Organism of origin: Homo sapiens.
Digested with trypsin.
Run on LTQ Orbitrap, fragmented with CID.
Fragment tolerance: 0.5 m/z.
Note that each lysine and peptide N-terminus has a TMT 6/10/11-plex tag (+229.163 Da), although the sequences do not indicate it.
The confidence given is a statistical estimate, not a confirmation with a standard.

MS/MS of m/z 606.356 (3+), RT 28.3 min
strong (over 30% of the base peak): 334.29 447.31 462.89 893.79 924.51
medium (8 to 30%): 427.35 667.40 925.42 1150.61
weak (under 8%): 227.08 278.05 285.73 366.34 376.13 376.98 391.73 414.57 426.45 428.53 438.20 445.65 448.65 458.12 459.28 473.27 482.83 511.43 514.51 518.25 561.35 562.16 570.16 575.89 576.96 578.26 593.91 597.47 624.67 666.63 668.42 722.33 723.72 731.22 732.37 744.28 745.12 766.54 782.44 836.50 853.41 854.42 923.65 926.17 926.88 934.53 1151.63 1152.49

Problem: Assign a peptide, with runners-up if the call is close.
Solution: VVPAGEAAPEPPPK
Confidence in the match: 0.99

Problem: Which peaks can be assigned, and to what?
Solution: 285.73 y3++; 334.29 y4++; 376.13 y1; 427.35 b7++; 447.31 y6++; 462.89 b8++; 473.27 y2; 482.83 y7++; 575.89 b10++; 667.40 y4; 668.42 y4 iso1; 782.44 b6; 853.41 b7; 854.42 b7 iso1; 924.51 b8; 925.42 b8 iso1; 1150.61 b10; 1151.63 b10 iso1